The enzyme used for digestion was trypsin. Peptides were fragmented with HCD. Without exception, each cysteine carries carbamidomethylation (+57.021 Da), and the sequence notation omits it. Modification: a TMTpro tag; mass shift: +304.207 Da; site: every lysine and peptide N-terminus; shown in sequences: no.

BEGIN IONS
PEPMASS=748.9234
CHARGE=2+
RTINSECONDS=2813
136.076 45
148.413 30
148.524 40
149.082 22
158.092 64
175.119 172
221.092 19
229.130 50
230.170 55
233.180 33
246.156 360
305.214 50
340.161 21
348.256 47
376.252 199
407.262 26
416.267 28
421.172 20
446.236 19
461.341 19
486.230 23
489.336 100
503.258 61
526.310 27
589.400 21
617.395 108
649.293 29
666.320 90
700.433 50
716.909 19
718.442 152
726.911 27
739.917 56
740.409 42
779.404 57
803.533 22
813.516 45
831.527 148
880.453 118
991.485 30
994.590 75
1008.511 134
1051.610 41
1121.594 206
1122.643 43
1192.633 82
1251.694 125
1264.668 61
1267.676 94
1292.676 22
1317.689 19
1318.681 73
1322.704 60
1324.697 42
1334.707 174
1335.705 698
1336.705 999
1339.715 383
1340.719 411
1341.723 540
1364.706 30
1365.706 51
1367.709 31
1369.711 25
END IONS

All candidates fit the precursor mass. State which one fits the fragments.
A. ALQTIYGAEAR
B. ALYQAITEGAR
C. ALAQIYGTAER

Answer: A

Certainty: 0.99
Annotated peaks: 175.119 = y1; 246.156 = y2; 446.236 = y4; 503.258 = y5; 666.320 = y6; 779.404 = y7; 880.453 = y8; 1008.511 = y9; 1121.594 = y10; 376.252 = b1; 489.336 = b2; 617.395 = b3; 718.442 = b4; 831.527 = b5; 994.590 = b6; 1051.610 = b7; 1122.643 = b8; 1251.694 = b9; 158.092 = y1-NH3; 229.130 = y2-NH3; 486.230 = y5-NH3; 649.293 = y6-NH3; 991.485 = y9-NH3; 700.433 = b4-H2O; 813.516 = b5-H2O; 348.256 = a1; 461.341 = a2; 589.400 = a3; 803.533 = a5; 739.917 = p-H2O++; 740.409 = p-NH3++; 221.092 = int. YG; 421.172 = int. YGAE; 136.076 = imm. Y; 305.214 = cleaved tag